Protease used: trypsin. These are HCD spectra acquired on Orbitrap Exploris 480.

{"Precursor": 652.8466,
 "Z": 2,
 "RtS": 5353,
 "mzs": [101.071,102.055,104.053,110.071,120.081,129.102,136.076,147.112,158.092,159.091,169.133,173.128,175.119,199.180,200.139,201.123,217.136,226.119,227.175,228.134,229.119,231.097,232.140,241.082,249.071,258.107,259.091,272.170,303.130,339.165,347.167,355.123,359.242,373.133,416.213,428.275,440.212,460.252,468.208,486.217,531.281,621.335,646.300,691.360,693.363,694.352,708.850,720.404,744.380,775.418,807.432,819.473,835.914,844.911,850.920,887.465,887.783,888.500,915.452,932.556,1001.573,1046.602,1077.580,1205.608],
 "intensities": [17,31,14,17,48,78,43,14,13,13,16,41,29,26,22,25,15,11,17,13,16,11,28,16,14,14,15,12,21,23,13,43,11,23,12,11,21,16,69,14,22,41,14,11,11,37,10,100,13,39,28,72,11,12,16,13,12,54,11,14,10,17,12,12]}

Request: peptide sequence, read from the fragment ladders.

The neutral mass of the precursor (m/z 652.8466, 2+) is 1303.679 Da.

Start at 19.018 (water plus a proton) and follow the y series from the C-terminus:
y1 175.119: +156.101 = R
y3 359.242: +184.123 = possibly A + L/I (order not shown)
y5 621.335: +262.093 = possibly D + F, or M + M (order not shown)
y6 720.404: +99.069 = V
y7 819.473: +99.069 = V
y8 932.556: +113.083 = L/I
y9 1046.602: +114.046 = N
From the last y ion to the whole peptide (MH+): 258.08 = perhaps E + E

We read the b series from the N-terminus, starting from a proton (1.007):
b2 259.091: +258.084 = perhaps E + E
b3 373.133: +114.042 = N
b4 486.217: +113.084 = L/I

Combined: [gap 258.084]NLVV[gap 262.093][gap 184.123]R. These steps give only the mass of each gap. Any L could be I.

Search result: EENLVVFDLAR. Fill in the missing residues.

EE weighs 258.085, for the gap of 258.084.
FD weighs 262.095, for the gap of 262.093.
LA weighs 184.121, for the gap of 184.123.
Total: 1303.677 Da calculated, 1303.679 Da from the precursor.

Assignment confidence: firm
Identified fragments: 175.119 [y1], 359.242 [y3], 621.335 [y5], 720.404 [y6], 819.473 [y7], 932.556 [y8], 1046.602 [y9], 259.091 [b2], 373.133 [b3], 486.217 [b4], 158.092 [y1-NH3], 241.082 [b2-H2O], 355.123 [b3-H2O], 468.208 [b4-H2O], 102.055 [a1], 231.097 [a2], 120.081 [imm. F]